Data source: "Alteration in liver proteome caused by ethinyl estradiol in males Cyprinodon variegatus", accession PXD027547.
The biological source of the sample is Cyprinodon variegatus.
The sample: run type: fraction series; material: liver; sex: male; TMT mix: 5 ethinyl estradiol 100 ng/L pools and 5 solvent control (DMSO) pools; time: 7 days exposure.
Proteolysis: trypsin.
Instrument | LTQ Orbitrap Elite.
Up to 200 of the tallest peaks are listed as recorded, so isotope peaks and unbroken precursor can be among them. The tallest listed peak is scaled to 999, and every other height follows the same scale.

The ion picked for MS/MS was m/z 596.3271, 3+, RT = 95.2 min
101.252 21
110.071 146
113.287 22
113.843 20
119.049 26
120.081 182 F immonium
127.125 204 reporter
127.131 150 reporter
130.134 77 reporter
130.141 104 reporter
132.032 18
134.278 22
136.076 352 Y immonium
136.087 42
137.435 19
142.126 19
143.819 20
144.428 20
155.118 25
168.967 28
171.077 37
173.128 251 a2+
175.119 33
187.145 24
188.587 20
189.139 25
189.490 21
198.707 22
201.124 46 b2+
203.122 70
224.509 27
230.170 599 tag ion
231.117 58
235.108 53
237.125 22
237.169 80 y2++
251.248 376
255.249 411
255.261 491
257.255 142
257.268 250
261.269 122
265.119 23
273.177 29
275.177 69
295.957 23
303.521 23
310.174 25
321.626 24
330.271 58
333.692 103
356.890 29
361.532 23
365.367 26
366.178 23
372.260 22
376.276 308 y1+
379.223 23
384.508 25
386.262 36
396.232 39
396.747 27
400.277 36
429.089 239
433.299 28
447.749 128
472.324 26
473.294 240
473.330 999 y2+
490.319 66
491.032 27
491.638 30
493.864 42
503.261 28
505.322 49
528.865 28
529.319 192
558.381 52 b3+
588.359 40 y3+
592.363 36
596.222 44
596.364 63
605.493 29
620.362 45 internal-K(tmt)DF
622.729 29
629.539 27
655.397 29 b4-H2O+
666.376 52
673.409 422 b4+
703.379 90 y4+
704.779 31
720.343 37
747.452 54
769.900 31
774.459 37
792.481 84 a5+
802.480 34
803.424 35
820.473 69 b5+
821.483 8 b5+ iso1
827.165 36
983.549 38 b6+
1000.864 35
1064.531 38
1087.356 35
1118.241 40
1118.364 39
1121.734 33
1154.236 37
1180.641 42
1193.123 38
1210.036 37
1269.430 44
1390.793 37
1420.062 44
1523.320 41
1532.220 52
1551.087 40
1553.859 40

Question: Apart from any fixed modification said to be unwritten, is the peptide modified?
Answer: Yes. Mods: a TMT 6/10/11-plex tag on K3 and a TMT 6/10/11-plex tag on K11.

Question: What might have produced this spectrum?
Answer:
  SIK(tmt)DFYTDDPK(tmt) (secure)

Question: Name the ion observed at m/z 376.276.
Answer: m/z 376.276 = y1+; the last residue (K), charge 1+.

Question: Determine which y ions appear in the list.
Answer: y1, y2, y3 and y4.